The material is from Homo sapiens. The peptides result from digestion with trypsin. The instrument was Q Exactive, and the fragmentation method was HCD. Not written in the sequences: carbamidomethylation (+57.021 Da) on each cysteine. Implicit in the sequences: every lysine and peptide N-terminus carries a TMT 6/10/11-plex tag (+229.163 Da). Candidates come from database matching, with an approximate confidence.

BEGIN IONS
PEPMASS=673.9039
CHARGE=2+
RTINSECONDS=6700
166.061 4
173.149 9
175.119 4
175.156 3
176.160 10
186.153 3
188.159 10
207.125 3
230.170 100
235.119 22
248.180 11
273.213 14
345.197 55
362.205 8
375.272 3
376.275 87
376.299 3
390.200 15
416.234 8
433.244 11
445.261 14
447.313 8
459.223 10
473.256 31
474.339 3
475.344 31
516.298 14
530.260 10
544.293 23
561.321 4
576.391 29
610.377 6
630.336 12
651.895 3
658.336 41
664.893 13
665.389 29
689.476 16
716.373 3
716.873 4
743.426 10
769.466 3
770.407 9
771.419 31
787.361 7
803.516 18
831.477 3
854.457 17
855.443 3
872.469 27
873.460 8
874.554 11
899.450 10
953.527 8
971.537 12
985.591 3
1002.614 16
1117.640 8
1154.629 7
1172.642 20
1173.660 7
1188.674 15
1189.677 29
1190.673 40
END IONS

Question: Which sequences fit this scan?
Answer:
* DQANLTVK | firm, 99%

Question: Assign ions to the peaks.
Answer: 230.170: tag ion, 345.197: b(1), 376.275: y(1), 445.261: a(2), 473.256: b(2), 475.344: y(2), 516.298: a(3), 544.293: b(3), 576.391: y(3), 658.336: b(4), 665.389: precursor-NH3^2, 689.476: y(4), 743.426: a(5), 771.419: b(5), 803.516: y(5), 854.457: b(6)-H2O, 855.443: b(6)-NH3, 872.469: b(6), 874.554: y(6), 953.527: b(7)-H2O, 971.537: b(7), 985.591: y(7)-NH3, 1002.614: y(7)

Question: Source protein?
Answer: Galectin-1 (LGALS1, P09382), residues 93 to 100.